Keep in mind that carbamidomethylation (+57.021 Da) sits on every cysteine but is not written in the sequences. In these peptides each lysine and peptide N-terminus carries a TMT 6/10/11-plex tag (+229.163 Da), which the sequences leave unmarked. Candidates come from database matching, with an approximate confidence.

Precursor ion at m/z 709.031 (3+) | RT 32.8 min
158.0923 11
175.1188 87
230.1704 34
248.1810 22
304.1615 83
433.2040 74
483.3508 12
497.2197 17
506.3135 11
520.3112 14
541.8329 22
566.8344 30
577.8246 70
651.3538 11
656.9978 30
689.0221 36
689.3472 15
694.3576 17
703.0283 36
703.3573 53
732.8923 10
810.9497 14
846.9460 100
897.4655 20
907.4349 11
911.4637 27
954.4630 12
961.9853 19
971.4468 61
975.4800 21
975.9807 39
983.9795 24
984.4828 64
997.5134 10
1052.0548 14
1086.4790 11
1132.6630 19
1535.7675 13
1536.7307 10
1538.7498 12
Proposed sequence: no confident match
Observed mass: 2124.071 Da

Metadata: Sample origin: Homo sapiens. Recorded for this sample: material: vitreous humor. Cleavage enzyme: trypsin. Fragmentation: HCD; instrument: Orbitrap Exploris 480.